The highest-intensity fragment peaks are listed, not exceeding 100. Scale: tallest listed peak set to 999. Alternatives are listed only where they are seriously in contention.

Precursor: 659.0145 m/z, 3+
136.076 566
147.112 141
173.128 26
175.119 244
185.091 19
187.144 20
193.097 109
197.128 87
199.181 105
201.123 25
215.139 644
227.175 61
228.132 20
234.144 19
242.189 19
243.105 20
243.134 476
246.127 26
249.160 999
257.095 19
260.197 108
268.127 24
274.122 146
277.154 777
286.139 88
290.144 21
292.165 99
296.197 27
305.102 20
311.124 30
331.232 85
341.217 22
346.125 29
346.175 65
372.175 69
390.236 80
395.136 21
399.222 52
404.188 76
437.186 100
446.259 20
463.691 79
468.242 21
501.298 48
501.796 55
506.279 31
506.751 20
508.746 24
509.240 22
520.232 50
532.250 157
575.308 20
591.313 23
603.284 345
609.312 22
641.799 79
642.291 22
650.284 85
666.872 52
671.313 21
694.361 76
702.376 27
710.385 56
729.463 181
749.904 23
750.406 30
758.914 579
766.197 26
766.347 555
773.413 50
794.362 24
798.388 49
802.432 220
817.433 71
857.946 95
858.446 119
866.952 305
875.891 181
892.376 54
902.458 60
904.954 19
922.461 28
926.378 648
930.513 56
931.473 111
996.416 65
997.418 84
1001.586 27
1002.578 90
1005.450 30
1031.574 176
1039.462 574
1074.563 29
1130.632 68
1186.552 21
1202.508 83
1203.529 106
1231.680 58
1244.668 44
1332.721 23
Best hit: LEESPSTTVTLNKEDALK
Match confidence: firm
Other candidates: none found
Modified residues: none
Molecular formula: C84H143N21O33
Calculated monoisotopic mass: 1974.0157 Da
Precursor error: +3.0 ppm
Cleavages seen: 16 of 17
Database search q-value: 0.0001
Precursor neutral mass: 1974.022 Da
Order not fixed by the main ion series: N12-K13
Assignments: a_2 = 215.139, y_14(2+) = 758.914, b_2 = 243.134, y_16(2+) = 866.952, y_15(2+) = 802.432, y_9 = 1031.574, y_1 = 147.112, y_16-17(2+) = 858.446, y_17(2+) = 931.473, y_2 = 260.197, y_16-18(2+) = 857.946, internal-PST = 286.139, y_3 = 331.232, y_7 = 817.433, b_3 = 372.175, y_10 = 1130.632, y_11 = 1231.680, y_13(2+) = 710.385, y_8 = 930.513, y_12(2+) = 666.872, y_14-17(2+) = 750.406, internal-EES = 346.125, y_17-18(2+) = 922.461, internal-PST-18 = 268.127, y_14-18(2+) = 749.904, y_12 = 1332.721, y_5 = 575.308, y_4 = 446.259

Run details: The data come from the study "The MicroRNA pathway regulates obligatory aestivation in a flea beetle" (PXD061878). Origin (species): Psylliodes chrysocephalus. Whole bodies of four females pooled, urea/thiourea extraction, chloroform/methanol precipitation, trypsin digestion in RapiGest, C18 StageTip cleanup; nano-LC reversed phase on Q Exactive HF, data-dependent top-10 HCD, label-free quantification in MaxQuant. Recorded for this sample: material: whole body, adult females (pool of 4). The proteins had been digested by trypsin. Spectra were acquired by HCD fragmentation.